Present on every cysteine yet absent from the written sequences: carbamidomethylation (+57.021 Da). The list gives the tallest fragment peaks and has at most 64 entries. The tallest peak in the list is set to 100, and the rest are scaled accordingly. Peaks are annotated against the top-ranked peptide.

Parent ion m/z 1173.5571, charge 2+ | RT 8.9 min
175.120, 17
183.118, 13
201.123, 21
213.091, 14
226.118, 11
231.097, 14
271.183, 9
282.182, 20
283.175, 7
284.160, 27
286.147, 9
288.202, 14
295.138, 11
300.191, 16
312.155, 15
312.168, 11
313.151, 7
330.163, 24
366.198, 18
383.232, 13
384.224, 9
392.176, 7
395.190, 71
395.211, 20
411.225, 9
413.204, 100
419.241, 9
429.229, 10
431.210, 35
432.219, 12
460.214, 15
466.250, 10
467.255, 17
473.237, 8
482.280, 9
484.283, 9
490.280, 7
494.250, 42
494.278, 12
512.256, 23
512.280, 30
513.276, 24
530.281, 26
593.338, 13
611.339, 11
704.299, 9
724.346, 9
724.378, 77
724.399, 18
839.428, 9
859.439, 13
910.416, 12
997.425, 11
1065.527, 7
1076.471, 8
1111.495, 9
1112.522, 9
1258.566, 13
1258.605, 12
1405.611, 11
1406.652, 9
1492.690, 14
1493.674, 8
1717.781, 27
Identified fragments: y1 at 175.120 | b2-H2O at 213.091 | internal PGA at 226.118 | b2 at 231.097 | internal VTV-H2O at 282.182 | y2 at 288.202 | internal VTV at 300.191 | b3-H2O at 312.155 | internal PGAS at 313.151 | b3 at 330.163 | b4-H2O at 413.204 | y3 at 419.241 | b4 at 431.210 | y4 at 490.280 | b5-H2O at 512.280 | b5 at 530.281 | b6-H2O at 611.339 | y6 at 724.378 | y11 at 1258.605 | y13 at 1492.690 | y16 at 1717.781
Shortlist:
1. ETVTVVPGASFFNSADSFAMIR (0.99)
Molecular formula: C105H160N26O33S
Monoisotopic mass: 2345.1362 Da
Precursor mass error: -15.6 ppm
Explained intensity: 45%
Bond coverage: 12 of 21
Neutral mass: 2345.100 Da

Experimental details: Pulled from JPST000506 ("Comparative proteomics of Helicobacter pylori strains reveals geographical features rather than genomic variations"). The sample: organism: Helicobacter pylori. Protein digestion was performed with trypsin.